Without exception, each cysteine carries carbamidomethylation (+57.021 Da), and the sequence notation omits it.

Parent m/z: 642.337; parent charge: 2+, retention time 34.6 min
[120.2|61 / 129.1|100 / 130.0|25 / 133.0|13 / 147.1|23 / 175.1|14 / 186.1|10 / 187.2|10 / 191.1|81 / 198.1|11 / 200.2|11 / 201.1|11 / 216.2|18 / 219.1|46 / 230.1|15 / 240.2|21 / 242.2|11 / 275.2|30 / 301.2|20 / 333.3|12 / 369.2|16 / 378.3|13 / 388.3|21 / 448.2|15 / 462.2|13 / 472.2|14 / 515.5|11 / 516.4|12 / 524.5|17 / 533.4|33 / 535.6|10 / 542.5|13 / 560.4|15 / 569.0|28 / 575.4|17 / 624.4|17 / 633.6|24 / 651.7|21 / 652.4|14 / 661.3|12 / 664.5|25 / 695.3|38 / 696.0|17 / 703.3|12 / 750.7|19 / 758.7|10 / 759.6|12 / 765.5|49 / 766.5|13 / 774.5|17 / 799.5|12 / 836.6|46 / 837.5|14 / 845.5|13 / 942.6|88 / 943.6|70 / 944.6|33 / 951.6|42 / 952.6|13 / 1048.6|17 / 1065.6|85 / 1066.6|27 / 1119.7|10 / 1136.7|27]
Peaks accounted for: 120.2 = a1, 129.1 = y1-H2O, 147.1 = y1, 191.1 = a2, 201.1 = b2-H2O, 219.1 = b2, 275.2 = y2, 388.3 = y3, 533.4 = y9++, 569.0 = y10++, 633.6 = parent-H2O++, 952.6 = y8, 1048.6 = y9-NH3, 1065.6 = y9, 1066.6 = y9 M+1, 1119.7 = y10-NH3 or b10-H2O, 1136.7 = y10
Interpretation: M[+15.9949]AILYNSSLQK 0.95
Monoisotopic mass: 1282.6591 Da; Share of listed intensity explained: 40%; Cleavages seen: 6 of 10; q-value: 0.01; From protein: Olfactory receptor (Or51g1, Q8VH17); Position in protein: 1-11

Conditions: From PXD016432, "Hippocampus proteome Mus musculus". The sample comes from Mus musculus. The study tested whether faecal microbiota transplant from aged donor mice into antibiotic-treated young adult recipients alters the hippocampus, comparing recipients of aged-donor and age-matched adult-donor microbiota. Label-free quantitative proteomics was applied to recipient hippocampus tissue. Digested with trypsin. Data were collected with HCD fragmentation on Orbitrap Fusion ETD. Fragment masses are of low resolution, good to about 0.5 m/z.